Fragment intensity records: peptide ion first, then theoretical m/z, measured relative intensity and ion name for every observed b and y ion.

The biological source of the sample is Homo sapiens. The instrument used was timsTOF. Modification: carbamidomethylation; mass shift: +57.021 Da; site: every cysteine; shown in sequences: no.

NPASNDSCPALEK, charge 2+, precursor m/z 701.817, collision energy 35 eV
[276.155,100] y2;
[370.172,33] b4;
[557.329,29] y5;
[686.274,36] b7;
[717.360,16] y6;
[804.392,79] y7;
[919.419,45] y8;
[1014.395,61] b10;
[1033.462,28] y9;
[1120.494,49] y10;
[1191.531,25] y11

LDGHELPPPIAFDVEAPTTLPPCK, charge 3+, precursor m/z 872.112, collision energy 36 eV
[404.196,23] y3;
[430.219,25] b8++;
[457.244,24] y8++;
[478.745,33] b9++;
[501.249,48] y4;
[535.287,45] b10++;
[570.806,30] b11++;
[614.333,29] y5;
[665.325,16] b6;
[701.854,44] b13++;
[751.388,30] b14++;
[762.378,33] b7;
[815.909,100] b15++;
[816.428,27] y7;
[851.428,16] b16++;
[859.431,11] b8;
[913.481,80] y8;
[926.979,32] y17++;
[956.484,11] b9;
[984.518,19] y9;
[1001.002,26] b19++;
[1057.544,39] b20++;
[1069.568,22] b10;
[1113.561,25] y10;
[1140.605,12] b11

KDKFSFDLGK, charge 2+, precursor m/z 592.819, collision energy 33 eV
[204.134,13] y2;
[244.129,36] b2;
[317.218,48] y3;
[372.224,51] b3;
[432.245,38] y4;
[519.293,21] b4;
[579.314,37] y5;
[606.325,27] b5;
[666.346,41] y6;
[753.393,28] b6;
[813.414,100] y7;
[868.420,74] b7;
[941.509,14] y8;
[981.504,43] b8;
[1038.526,28] b9;
[1056.536,53] y9

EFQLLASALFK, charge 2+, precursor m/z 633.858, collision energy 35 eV
[294.181,45] y2;
[405.177,21] b3;
[478.302,79] y4;
[518.261,49] b4;
[565.334,46] y5;
[631.345,62] b5;
[636.372,90] y6;
[749.456,100] y7;
[862.540,90] y8;
[990.598,10] y9